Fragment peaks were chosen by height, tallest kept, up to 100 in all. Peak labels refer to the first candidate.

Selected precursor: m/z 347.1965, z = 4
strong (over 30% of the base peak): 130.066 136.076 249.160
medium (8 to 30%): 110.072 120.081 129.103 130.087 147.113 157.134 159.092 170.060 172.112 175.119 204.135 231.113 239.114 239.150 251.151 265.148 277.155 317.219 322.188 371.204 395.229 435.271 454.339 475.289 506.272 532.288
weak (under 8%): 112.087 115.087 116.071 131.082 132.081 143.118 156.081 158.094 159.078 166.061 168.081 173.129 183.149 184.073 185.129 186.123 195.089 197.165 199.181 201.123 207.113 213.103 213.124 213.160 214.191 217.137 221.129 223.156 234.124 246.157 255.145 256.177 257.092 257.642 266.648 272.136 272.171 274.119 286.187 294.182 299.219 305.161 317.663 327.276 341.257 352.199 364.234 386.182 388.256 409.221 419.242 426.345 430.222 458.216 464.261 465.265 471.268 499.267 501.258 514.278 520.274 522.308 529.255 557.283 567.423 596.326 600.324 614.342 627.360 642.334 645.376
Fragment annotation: 147.113 is y1, 294.182 is y2, 395.229 is y3, 532.288 is y4, 266.648 is y4++, 645.376 is y5, 256.177 is b2, 371.204 is b3, 557.283 is b4, 129.103 is y1-H2O, 130.087 is y1-NH3, 277.155 is y2-NH3, 514.278 is y4-H2O, 257.642 is y4-H2O++, 627.360 is y5-H2O, 239.150 is b2-NH3, 120.081 is b2-NH3++, 352.199 is int(LHT), 364.234 is int(LLH), 386.182 is int(HTF), 435.271 is int(ALLH), 458.216 is int(RDW), 499.267 is int(LHTF), 529.255 is int(RDWA), 110.072 is Imm-H, 112.087 is Imm-R-NH3, 159.092 is Imm-W
ID: VRDWALLHTFK
Probability correct: 99%
Chemical formula: C66H100N18O15
Monoisotopic mass: 1384.7616 Da
Precursor mass error: -3.4 ppm
Intensity explained: 33%
Backbone bonds with an ion: 8 of 10
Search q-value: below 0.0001
Protein match: 60S ribosome biogenesis protein Mak11 (NCU07864, Q7SBU5)
Location: 229-239

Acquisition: The sample originates from Neurospora crassa. Sample conditions: strain: FGSC 2489; genotype: wild type; medium: Vogel's salts, pre-grown on 2% sucrose; treatment: D-galacturonic acid + L-rhamnose; dose: 1 mM each; time: 2 minute. The enzyme used for digestion was trypsin. Note that the instrument was Q Exactive.